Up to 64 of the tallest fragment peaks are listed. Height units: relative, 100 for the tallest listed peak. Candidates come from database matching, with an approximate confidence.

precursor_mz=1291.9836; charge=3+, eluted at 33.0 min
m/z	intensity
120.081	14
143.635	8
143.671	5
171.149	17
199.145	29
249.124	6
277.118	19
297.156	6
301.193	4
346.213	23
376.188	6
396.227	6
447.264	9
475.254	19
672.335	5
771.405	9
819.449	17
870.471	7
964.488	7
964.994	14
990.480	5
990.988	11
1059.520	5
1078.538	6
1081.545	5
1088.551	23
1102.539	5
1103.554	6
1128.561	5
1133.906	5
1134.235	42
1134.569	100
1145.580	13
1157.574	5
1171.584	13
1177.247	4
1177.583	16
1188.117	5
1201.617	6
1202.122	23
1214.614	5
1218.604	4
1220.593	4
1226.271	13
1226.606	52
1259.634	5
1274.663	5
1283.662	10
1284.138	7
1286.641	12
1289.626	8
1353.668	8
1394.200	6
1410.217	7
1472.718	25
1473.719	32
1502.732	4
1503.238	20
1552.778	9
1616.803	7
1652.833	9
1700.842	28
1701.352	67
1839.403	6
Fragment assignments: 819.45 is y7; 1088.55 is y10 +PGD; 1472.72 is y14; 990.48 is y18^2; 1502.73 is y27^2; 199.15 is b2 +VV; 346.21 is b3 +F; 475.25 is b4 +E; 771.41 is b8; 870.47 is b9 +V; 1201.62 is b22^2; 171.15 is a2; 447.26 is a4; 297.16 is internal PAGA; 376.19 is internal VFE; 396.23 is internal PAGAV; 120.08 is Imm-F; 1473.72 is y14 iso1
Top hit: VVFEPAGAVGEIKTVEMHHEQLPSAEPGDNIGFNVR [probable, 90%]
Mods: none | Mass error: +3.5 ppm | Explained intensity: 29% | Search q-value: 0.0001 | Source protein: Elongation factor 1-alpha (tuf, Q6LXI1) | Organism: Methanococcus maripaludis | Precursor neutral mass: 3872.929 Da | Order not fixed by the main ion series: P5-A8, G10-H18, H19-L22, P23-E26, P27-D29, N30-R36

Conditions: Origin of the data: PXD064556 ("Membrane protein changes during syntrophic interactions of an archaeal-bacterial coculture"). Species in the dataset: Nitratidesulfovibrio vulgaris str. Hildenborough and Methanococcus maripaludis S2. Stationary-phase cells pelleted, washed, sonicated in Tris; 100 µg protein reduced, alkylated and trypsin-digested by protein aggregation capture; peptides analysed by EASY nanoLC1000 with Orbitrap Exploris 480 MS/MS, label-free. Sample conditions: treatment: monoculture; material: whole cells; medium: CCMA medium, anaerobic, 37 °C; time: stationary phase. Proteins were digested with trypsin. Measured on Orbitrap Exploris 480 (HCD).